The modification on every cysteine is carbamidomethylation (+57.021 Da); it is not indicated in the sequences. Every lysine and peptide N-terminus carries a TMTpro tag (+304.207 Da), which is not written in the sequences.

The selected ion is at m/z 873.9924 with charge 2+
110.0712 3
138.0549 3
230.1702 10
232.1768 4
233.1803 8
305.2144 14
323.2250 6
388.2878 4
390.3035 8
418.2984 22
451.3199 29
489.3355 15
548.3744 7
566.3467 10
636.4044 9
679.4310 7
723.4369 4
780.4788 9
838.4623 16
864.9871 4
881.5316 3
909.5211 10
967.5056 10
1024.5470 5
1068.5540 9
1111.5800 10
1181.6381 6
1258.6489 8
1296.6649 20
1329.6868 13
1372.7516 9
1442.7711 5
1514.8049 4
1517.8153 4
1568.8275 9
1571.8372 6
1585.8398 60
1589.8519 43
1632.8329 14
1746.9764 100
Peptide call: LAFSDETLDK
ID confidence: 0.99
Also possible: -
Chemical formula: C66[13C]14H129N13[15N]4O25; Theoretical neutral mass: 1745.9697 Da; Share of listed intensity explained: 62%; Bond coverage: 9 of 9; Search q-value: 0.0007; Measured neutral mass: 1745.970 Da; Cleavage: one end was not made by the enzyme
Marked peaks: intact tag at 305.2144 | a1 at 390.3035 | b1 at 418.2984 | y1 at 451.3199 | b2 at 489.3355 | y2 at 566.3467 | b3 at 636.4044 | y3 at 679.4310 | b4 at 723.4369 | y4 at 780.4788 | b5 at 838.4623 | p-H2O²⁺ at 864.9871 | y5 at 909.5211 | b6 at 967.5056 | y6 at 1024.5470 | b7 at 1068.5540 | y7 at 1111.5800 | b8 at 1181.6381 | y8 at 1258.6489 | b9 at 1296.6649 | y9 at 1329.6868 | p at 1746.9764

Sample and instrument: Sample organism: Rattus norvegicus. Recorded for this sample: material: hippocampus; time: aged (70 weeks old at start); tmt mix: ethanol gavage and water gavage rats; fraction: 2. Digested with trypsin. Mass spectrometer: Q Exactive HF.